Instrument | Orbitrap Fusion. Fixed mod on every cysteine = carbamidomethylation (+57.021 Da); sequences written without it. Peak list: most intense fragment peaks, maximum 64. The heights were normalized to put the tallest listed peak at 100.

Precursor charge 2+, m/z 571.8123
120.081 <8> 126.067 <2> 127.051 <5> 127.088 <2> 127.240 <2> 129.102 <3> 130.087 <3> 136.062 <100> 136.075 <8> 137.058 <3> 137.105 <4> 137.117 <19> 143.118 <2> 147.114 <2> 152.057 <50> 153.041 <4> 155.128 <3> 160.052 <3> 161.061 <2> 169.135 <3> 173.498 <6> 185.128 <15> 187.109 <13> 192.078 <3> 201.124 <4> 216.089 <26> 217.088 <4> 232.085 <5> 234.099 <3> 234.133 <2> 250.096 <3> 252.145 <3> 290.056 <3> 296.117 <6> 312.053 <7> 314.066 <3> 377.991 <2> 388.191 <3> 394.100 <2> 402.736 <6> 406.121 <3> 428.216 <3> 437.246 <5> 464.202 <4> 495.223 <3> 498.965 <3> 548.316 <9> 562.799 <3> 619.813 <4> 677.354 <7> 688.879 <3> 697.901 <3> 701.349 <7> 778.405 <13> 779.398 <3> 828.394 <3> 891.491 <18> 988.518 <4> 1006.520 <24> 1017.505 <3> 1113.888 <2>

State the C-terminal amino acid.
Arginine, written R.

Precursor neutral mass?
Take the m/z, subtract 1.00728, multiply what remains by 2, and you get 1141.610 Da.

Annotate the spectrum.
[(136.075, "immonium Y"), (185.128, "y1"), (234.133, "b2-H2O"), (252.145, "b2"), (437.246, "y7-H2O^2"), (548.316, "y4"), (677.354, "y5"), (778.405, "y6"), (779.398, "y6 iso1"), (891.491, "y7"), (988.518, "y8-H2O"), (1006.520, "y8")]

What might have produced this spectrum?
K(+8)DLTEYLSR(+10)
Probability: 99%